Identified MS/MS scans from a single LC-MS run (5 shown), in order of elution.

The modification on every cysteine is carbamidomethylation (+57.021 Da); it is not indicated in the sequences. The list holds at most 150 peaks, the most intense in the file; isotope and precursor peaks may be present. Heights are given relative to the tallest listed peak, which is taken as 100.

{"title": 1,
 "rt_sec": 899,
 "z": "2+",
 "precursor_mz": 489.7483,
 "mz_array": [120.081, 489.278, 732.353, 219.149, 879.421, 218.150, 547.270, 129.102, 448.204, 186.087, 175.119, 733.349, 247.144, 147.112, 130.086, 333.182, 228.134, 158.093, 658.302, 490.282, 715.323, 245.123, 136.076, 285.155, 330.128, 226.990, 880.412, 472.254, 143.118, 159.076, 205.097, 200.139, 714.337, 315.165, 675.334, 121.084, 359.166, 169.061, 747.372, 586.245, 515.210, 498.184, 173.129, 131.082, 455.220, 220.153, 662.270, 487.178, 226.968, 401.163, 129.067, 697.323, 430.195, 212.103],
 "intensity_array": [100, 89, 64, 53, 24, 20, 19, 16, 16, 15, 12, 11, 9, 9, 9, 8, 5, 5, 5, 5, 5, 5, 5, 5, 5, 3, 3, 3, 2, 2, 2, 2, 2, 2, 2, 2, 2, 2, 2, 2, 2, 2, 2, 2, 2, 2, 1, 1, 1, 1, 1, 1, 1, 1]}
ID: VFGQVDDAK
Probability correct: 0.99
Share of listed intensity explained: 71% | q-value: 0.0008
Annotation:
147.112,y1
218.150,y2
333.182,y3
448.204,y4
547.270,y5
675.334,y6
732.353,y7
879.421,y8
247.144,b2
129.102,y1-H2O
130.086,y1-NH3
200.139,y2-H2O
315.165,y3-H2O
430.195,y4-H2O
658.302,y6-NH3
714.337,y7-H2O
715.323,y7-NH3
219.149,a2
158.093,int(GQ-CO)
186.087,int(GQ)
205.097,int(FG)
228.134,int(QV)
285.155,int(GQV)
330.128,int(VDD)
120.081,imm(F)
121.084,imm(F) isotope
220.153,a2 isotope

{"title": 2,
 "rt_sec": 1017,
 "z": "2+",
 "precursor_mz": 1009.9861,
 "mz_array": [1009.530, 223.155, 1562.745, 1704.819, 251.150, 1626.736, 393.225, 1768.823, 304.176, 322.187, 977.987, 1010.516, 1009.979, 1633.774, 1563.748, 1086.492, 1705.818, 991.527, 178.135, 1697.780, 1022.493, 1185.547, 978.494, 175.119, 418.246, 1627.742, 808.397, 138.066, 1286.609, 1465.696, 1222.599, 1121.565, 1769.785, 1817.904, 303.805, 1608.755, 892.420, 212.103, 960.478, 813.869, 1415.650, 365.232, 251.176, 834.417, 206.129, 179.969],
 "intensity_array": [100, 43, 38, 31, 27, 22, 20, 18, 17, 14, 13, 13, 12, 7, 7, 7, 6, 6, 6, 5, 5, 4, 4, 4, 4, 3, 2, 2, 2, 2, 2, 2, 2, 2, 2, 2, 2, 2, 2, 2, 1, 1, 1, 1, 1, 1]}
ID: HIAAPNETVSTM(+15.99)GFEAATR
Probability correct: 0.99
Share of listed intensity explained: 70% | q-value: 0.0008
Annotation:
175.119,y1
418.246,y4
1086.492,y10
1185.547,y11
1286.609,y12
1415.650,y13
1626.736,y15
813.869,y15 2+
1697.780,y16
1768.823,y17
251.150,b2
322.187,b3
393.225,b4
834.417,b8
1121.565,b11
1022.493,y10-CH4SO
1222.599,y12-CH4SO
1465.696,y14-CH4SO
1562.745,y15-CH4SO
1608.755,y15-H2O
1633.774,y16-CH4SO
1704.819,y17-CH4SO
1817.904,y18-CH4SO
304.176,b3-H2O
223.155,a2
365.232,a4
977.987,prec-CH4SO 2+
1009.979,prec 2+
212.103,int(PN)
978.494,prec-CH4SO 2+ isotope
1563.748,y15-CH4SO isotope
1627.742,y15 isotope
1705.818,y17-CH4SO isotope

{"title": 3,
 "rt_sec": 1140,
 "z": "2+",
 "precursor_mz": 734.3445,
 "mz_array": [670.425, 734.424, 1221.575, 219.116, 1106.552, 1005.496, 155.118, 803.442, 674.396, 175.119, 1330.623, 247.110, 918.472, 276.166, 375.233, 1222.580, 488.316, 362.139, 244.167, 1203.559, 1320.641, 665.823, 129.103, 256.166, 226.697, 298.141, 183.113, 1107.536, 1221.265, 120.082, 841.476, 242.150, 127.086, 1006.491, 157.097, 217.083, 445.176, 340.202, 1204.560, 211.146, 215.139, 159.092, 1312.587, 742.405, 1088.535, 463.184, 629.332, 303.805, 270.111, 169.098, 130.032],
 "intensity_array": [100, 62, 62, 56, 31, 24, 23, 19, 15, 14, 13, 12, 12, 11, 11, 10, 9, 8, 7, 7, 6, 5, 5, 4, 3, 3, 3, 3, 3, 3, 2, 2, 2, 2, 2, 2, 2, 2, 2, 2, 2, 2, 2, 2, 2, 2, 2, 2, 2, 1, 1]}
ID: M(+15.99)VDTSDEWIVTR
Probability correct: 0.99
Share of listed intensity explained: 56% | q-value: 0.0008
Annotation:
175.119,y1
276.166,y2
375.233,y3
488.316,y4
674.396,y5
803.442,y6
918.472,y7
1005.496,y8
1106.552,y9
1221.575,y10
1320.641,y11
247.110,b2
362.139,b3
463.184,b4
1088.535,y9-H2O
1203.559,y10-H2O
183.113,b2-CH4SO
298.141,b3-CH4SO
445.176,b4-H2O
219.116,a2
217.083,int(DT)
159.092,imm(W)
1006.491,y8 isotope
1204.560,y10-H2O isotope
1222.580,y10 isotope

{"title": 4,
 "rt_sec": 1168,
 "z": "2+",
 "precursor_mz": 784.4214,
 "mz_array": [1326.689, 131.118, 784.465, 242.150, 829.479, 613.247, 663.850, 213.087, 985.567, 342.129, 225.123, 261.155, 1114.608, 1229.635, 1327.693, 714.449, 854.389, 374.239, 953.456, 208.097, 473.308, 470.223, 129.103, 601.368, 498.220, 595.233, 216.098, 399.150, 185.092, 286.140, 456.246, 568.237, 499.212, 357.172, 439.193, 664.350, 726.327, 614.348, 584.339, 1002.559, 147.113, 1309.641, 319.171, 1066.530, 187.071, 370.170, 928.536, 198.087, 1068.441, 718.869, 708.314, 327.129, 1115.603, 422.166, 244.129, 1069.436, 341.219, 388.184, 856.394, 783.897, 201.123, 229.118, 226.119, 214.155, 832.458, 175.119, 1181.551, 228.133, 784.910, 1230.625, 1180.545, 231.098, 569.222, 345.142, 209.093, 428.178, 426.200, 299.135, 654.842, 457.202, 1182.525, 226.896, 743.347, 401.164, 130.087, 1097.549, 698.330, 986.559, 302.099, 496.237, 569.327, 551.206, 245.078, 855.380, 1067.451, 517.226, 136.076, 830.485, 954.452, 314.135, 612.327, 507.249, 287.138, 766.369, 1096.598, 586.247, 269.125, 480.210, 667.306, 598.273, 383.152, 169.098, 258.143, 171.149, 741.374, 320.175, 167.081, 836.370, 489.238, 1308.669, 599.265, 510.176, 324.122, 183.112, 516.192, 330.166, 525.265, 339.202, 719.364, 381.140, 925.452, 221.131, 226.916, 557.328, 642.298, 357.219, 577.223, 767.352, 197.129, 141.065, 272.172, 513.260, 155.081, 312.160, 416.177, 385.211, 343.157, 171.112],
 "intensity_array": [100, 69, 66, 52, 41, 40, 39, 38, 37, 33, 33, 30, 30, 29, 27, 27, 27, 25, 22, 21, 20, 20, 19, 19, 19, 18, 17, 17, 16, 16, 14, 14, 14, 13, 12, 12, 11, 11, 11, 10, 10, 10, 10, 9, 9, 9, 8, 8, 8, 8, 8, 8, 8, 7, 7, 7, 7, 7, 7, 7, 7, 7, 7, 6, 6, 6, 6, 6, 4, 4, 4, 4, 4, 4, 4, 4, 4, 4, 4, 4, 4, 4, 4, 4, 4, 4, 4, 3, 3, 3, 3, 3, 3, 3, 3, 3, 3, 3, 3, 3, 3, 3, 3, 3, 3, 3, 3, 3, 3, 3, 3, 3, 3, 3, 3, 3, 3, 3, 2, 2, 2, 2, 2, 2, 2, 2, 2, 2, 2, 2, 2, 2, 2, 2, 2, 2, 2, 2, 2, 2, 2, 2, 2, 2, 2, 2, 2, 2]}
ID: LQPDEGVDIQVLNK
Probability correct: 0.99
Share of listed intensity explained: 57% | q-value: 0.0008
Annotation:
147.113,y1
261.155,y2
374.239,y3
473.308,y4
601.368,y5
714.449,y6
829.479,y7
985.567,y9
1114.608,y10
1229.635,y11
1326.689,y12
663.850,y12 2+
242.150,b2
339.202,b3
854.389,b8
129.103,y1-H2O
130.087,y1-NH3
244.129,y2-NH3
584.339,y5-NH3
1096.598,y10-H2O
1308.669,y12-H2O
654.842,y12-H2O 2+
718.869,y13-H2O 2+
225.123,b2-NH3
214.155,a2
185.092,int(PD-CO)
187.071,int(EG)
201.123,int(DI-CO)
213.087,int(PD)
226.119,int(QP)
228.133,int(QV)
229.118,int(DI)
245.078,int(DE)
286.140,int(EGV)
302.099,int(DEG)
341.219,int(IQV)
342.129,int(PDE)
385.211,int(GVDI)
399.150,int(PDEG)
401.164,int(DEGV)
456.246,int(VDIQ)
498.220,int(PDEGV)
613.247,int(PDEGVD)
664.350,y12 2+ isotope
830.485,y7 isotope
1115.603,y10 isotope
1327.693,y12 isotope

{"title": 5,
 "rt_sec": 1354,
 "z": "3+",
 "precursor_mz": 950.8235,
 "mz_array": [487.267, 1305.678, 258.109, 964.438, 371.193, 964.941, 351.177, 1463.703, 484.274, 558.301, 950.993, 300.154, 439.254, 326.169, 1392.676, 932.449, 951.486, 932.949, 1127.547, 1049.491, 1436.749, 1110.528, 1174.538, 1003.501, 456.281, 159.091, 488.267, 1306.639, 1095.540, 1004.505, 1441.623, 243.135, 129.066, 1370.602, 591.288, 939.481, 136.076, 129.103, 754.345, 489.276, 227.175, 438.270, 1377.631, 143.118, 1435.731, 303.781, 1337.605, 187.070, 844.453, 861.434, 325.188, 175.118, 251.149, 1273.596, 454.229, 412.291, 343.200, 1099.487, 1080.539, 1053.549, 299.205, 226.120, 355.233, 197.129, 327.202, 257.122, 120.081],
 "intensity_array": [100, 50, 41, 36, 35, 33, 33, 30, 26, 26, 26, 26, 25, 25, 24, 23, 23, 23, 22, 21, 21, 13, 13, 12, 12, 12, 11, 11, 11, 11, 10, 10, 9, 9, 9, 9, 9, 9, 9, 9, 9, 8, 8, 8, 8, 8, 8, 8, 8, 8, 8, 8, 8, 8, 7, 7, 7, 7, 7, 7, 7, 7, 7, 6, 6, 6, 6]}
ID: AGELLLGVGIPVEQHYGPM(+15.99)SEVAPGWK
Probability correct: 0.90
Share of listed intensity explained: 55% | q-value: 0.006
Annotation:
487.267,y4
558.301,y5
1174.538,y11
1337.605,y12
964.438,y17 2+
1049.491,y19 2+
1127.547,y21 2+
129.066,b2
258.109,b3
371.193,b4
484.274,b5
129.103,y1-H2O
932.449,y17-CH4SO 2+
456.281,a5
226.120,int(APG)
300.154,int(GEL)
325.188,int(VAPG)
326.169,int(PVE)
327.202,int(LGVG)
439.254,int(IPVE)
454.229,int(PVEQ)
591.288,int(PVEQH)
754.345,int(PVEQHY)
136.076,imm(Y)
159.091,imm(W)
488.267,y4 isotope
932.949,y17-CH4SO 2+ isotope
964.941,y17 2+ isotope

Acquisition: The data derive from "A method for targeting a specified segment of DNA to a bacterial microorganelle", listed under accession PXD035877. The sample was obtained from Escherichia coli. Strep-Tactin XT affinity-purified microcompartments separated by SDS-PAGE; ~5 mm gel bands reduced, alkylated, trypsin digested; nano C18 LC with NanoMate electrospray, Bruker solariX XR FT-ICR, HCD MS/MS, Sequest HT search. The sample was digested using trypsin. Tandem mass spectra were obtained by HCD.